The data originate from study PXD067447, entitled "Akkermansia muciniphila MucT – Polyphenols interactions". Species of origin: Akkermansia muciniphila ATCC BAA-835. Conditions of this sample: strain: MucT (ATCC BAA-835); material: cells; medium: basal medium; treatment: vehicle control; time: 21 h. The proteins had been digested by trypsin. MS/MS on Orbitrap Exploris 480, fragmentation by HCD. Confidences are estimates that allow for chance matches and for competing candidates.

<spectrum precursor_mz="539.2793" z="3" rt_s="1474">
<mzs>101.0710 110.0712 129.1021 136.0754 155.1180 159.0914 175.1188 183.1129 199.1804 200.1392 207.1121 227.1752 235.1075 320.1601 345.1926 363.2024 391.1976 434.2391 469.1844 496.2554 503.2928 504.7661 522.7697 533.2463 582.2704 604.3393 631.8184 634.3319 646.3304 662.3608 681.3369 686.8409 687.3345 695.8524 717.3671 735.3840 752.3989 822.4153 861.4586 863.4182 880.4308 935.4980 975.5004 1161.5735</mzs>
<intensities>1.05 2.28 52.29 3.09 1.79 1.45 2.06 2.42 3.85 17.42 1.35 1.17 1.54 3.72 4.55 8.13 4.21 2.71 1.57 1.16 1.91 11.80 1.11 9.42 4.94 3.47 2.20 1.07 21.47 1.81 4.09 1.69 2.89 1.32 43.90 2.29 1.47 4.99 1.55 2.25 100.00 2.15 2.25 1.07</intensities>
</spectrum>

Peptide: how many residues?
14 residues in total.

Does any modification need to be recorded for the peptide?
No modifications to list.

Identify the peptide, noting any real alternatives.
HMEAIVLSMTAKER
Confidence: secure, 99%
Competing matches: none in contention

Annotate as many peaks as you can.
* 110.0712 = immonium H
* 175.1188 = y1
* 469.1844 = b4
* 503.2928 = y4
* 582.2704 = b5
* 604.3393 = y5
* 681.3369 = b6
* 717.3671 = y6-18
* 735.3840 = y6
* 822.4153 = y7
* 935.4980 = y8

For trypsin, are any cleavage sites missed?
No cut occurred after K12, so the count is 1.

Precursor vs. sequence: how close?
Calculated m/z: 539.2813; error: -3.8 ppm.